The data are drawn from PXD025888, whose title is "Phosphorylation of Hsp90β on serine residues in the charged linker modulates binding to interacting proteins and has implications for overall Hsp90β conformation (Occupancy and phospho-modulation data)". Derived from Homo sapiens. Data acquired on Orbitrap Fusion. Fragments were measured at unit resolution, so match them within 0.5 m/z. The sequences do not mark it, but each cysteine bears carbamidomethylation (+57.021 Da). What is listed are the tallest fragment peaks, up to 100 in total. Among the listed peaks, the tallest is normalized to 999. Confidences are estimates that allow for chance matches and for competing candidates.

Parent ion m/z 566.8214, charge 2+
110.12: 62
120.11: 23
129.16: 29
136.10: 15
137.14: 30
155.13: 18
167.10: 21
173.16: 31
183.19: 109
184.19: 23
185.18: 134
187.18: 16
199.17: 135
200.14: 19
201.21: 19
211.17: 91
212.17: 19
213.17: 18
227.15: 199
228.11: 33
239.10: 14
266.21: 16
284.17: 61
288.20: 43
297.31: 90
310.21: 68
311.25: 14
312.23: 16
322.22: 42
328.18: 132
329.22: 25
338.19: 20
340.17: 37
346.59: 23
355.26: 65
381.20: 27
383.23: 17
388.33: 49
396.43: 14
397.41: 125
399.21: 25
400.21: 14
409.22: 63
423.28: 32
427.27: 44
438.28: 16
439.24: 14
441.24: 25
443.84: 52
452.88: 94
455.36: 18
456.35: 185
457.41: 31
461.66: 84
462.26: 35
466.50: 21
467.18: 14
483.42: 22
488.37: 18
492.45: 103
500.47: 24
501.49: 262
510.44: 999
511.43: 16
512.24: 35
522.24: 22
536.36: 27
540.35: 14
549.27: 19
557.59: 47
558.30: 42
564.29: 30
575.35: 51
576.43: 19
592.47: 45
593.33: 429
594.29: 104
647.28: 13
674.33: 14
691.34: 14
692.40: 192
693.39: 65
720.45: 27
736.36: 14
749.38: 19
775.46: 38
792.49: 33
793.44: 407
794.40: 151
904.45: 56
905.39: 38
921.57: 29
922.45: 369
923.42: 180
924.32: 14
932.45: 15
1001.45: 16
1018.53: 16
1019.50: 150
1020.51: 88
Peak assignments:
185.18,y1 +R[Label:13C(6)15N(4)]
284.17,y2 +V
355.26,y3 +A
456.35,y4 +T
593.33,y5 +H
297.31,y5++
692.40,y6 +V
793.44,y7 +T
397.41,y7++
922.45,y8 +E
461.66,y8++
1019.50,y9 +P
510.44,y9++
211.17,b2 +LP
340.17,b3 +E
441.24,b4 +T
167.10,y1-H2O
575.35,y5-H2O
775.46,y7-H2O
904.45,y8-H2O
452.88,y8-H2O++
501.49,y9-H2O++
322.22,b3-H2O
423.28,b4-H2O
522.24,b5-H2O
183.19,a2
110.12,immonium H
457.41,y4 isotope
576.43,y5-H2O isotope
594.29,y5 isotope
693.39,y6 isotope
794.40,y7 isotope
923.42,y8 isotope
1020.51,y9 isotope
Proposed peptide: LPETVHTAVR[Label:13C(6)15N(4)]
ID confidence: firm
Other contenders: none
Modifications: a heavy SILAC label on R10
Precursor mass error: +0.6 ppm
Taxon: Homo sapiens